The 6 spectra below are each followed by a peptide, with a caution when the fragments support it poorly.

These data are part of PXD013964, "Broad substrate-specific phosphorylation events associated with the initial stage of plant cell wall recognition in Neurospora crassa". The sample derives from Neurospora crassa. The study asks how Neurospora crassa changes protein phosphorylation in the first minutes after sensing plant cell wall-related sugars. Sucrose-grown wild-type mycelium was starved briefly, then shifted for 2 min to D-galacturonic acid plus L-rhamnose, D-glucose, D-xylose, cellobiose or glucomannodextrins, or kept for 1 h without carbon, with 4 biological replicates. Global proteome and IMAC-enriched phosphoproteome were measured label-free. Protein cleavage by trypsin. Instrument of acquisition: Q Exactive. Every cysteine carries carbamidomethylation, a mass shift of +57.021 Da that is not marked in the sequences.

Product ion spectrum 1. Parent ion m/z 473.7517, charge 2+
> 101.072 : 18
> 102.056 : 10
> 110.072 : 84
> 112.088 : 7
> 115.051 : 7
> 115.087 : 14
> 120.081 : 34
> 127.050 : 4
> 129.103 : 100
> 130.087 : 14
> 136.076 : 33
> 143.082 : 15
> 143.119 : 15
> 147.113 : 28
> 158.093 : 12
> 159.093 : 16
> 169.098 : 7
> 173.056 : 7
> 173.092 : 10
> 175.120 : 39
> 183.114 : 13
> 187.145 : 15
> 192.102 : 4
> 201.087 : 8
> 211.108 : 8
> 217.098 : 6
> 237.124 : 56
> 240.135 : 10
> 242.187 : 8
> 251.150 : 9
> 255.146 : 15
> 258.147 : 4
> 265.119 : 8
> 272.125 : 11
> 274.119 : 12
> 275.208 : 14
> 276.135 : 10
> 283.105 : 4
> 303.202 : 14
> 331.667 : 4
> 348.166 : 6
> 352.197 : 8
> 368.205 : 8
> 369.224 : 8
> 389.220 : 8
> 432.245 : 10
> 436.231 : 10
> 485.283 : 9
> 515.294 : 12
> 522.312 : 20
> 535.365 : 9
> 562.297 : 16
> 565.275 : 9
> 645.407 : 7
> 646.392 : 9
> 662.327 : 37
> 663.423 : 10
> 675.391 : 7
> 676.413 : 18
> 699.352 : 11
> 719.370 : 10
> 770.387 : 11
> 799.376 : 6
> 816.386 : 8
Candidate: LNTWEGVK
Estimated probability: 0.80
Labelled peaks:
y1-H2O: 129.10
y1: 147.11
W immonium: 159.09
y3: 303.20
y1-NH3: 130.09
E immonium: 102.06
y4: 432.25
y6: 719.37
b2-NH3: 211.11
y7-NH3: 816.39

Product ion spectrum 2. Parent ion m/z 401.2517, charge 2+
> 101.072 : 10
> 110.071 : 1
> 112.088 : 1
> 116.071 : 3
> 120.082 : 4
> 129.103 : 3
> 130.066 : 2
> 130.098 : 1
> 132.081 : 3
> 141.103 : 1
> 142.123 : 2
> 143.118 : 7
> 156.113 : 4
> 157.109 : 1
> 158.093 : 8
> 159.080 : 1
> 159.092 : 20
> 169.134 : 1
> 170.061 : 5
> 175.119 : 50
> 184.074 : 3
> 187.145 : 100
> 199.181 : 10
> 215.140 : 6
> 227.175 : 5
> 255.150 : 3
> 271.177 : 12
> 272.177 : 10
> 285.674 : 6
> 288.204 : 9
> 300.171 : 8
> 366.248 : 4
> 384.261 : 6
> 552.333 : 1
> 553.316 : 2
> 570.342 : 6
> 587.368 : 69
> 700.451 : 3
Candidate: TLGNKLR
Estimated probability: 0.60
Labelled peaks:
a2: 187.15
y5: 587.37
y1: 175.12
y2-NH3: 271.18
y2: 288.20
y1-NH3: 158.09
y5-NH3²⁺: 285.67
b2: 215.14
y5-NH3: 570.34
y6: 700.45
R-NH3 immonium: 112.09
y1-H2O: 157.11

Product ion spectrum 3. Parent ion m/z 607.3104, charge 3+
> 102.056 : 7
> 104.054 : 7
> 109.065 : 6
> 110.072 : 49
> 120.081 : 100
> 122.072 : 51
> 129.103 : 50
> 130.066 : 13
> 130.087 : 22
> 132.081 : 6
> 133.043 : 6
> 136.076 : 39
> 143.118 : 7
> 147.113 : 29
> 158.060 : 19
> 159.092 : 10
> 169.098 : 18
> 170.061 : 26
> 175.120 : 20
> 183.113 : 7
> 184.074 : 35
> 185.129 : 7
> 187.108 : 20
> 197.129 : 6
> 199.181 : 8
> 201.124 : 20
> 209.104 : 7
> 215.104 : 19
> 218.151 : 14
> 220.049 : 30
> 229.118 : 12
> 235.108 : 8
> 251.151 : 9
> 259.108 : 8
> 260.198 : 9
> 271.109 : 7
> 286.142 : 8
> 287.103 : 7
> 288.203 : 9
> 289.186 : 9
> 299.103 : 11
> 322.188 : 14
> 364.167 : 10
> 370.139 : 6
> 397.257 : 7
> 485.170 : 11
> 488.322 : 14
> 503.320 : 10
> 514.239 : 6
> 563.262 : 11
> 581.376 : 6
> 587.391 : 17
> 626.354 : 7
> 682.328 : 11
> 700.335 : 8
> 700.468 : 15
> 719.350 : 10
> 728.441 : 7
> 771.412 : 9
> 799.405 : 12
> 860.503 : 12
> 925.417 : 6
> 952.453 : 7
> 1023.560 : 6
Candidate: no peptide assigned

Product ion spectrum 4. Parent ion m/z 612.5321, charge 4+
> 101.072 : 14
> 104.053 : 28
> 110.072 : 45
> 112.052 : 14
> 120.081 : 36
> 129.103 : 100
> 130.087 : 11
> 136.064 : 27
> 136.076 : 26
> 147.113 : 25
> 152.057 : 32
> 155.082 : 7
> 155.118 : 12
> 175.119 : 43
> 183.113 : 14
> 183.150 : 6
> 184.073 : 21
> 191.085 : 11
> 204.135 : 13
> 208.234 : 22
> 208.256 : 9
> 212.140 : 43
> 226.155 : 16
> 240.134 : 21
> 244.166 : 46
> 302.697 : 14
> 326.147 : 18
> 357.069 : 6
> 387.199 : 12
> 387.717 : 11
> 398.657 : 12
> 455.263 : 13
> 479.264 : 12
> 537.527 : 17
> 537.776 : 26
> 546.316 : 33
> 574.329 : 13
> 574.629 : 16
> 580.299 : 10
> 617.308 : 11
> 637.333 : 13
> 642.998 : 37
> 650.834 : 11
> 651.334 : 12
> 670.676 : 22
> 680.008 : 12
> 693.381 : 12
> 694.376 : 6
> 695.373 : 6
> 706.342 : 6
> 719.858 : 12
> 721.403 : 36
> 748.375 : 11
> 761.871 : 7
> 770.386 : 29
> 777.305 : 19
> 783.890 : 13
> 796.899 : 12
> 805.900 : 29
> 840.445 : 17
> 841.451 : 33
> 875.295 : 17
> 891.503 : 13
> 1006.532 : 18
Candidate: unidentified

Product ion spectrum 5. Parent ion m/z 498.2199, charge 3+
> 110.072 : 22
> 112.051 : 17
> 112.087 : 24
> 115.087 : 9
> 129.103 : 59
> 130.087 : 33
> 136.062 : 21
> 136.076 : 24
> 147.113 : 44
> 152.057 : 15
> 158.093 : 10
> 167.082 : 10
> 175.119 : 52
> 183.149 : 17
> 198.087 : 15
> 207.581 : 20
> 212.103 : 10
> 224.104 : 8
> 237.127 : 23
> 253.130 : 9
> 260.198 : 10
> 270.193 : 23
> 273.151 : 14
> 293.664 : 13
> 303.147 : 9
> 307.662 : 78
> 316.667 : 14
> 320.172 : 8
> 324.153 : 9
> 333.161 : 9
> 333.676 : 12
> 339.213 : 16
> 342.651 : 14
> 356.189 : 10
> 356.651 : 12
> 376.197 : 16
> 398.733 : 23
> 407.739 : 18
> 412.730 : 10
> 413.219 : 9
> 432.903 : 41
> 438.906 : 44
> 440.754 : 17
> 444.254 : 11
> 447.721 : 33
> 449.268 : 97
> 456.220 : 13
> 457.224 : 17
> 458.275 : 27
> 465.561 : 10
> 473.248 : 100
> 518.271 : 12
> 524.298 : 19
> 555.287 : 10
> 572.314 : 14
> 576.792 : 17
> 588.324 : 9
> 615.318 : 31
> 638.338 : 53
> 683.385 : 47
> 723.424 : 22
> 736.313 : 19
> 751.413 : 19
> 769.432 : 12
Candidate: YRS(ph)RS(ph)PLPGGSR
Estimated probability: 0.95
Matched intensity: 25%; Source protein: RNA helicase HEL117 (NCU04776, Q7S633)
Labelled peaks:
y5: 473.25
y1: 175.12
y7: 683.39
Y immonium: 136.08
R-NH3 immonium: 112.09
y5²⁺: 237.13
y4: 376.20
b4-H3PO4²⁺: 273.15
y5-NH3: 456.22
b5-H3PO4²⁺: 356.65
y1-NH3: 158.09
int(PGG): 212.10
prec-H3PO4³⁺: 465.56
b2-NH3: 303.15
b2: 320.17

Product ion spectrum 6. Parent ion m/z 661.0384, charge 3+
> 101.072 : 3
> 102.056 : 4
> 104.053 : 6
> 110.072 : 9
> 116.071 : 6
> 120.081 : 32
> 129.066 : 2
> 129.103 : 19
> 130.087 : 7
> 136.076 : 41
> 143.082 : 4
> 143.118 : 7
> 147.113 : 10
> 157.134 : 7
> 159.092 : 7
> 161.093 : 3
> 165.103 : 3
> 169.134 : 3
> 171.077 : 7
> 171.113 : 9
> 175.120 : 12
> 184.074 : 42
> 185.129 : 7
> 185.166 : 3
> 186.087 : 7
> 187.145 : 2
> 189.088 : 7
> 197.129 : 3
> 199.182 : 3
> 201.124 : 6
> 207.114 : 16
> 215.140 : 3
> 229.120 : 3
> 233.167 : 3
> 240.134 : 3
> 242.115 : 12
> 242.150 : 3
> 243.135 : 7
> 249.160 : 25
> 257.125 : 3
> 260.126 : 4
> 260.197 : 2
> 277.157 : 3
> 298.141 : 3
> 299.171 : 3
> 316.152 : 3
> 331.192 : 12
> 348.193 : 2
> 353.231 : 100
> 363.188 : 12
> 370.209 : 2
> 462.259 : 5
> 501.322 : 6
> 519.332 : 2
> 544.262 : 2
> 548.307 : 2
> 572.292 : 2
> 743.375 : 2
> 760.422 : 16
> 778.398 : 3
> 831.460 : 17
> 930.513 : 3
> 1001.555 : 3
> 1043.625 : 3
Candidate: no peptide assigned